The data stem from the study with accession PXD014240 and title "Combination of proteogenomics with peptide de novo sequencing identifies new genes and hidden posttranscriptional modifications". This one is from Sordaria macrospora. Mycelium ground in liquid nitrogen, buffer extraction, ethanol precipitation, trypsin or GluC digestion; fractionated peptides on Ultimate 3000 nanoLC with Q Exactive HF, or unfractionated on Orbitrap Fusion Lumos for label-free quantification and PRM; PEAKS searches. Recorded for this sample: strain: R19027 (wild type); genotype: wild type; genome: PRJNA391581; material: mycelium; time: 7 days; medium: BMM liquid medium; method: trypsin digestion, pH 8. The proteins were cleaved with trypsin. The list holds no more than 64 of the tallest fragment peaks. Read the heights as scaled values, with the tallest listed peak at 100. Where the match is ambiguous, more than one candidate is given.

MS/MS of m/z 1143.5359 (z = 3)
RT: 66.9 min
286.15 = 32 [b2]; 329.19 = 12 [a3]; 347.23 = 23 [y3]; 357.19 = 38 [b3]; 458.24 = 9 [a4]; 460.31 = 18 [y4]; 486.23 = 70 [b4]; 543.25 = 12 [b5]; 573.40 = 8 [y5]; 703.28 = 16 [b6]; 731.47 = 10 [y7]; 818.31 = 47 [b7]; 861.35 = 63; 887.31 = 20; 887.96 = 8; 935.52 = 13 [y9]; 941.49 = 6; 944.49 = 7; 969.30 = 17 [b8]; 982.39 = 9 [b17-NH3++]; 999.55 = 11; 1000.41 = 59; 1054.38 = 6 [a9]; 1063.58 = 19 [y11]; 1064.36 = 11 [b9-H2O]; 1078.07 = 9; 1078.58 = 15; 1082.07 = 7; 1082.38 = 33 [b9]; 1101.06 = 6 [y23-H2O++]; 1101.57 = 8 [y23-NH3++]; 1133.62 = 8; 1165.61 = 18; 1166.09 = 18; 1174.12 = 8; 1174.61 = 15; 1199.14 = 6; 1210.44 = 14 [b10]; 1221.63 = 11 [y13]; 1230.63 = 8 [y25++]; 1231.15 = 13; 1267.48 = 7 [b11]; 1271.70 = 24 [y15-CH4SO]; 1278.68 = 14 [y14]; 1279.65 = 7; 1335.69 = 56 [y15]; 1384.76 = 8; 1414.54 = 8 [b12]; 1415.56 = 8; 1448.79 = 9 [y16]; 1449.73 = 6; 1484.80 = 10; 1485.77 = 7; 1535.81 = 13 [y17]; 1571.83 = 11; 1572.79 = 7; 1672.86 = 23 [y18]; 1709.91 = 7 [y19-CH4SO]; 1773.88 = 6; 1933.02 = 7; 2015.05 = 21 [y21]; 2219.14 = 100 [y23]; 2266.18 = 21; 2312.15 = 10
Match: REAEGC[+57.0215]DC[+47.9847]LQGFQITHSLGGGTGAGM[+15.9949]GTLLISK (prob. 0.90)
Chemical formula: C140H230N42O52S3; Precursor mass error: +1.5 ppm; Intensity explained: 65%; Backbone bonds with an ion: 23 of 32; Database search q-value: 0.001; Stretches of unproven order: R1-E2, Q13-T15, G21-T22, G23-A24, G25-M26, G27-T28, I31-K33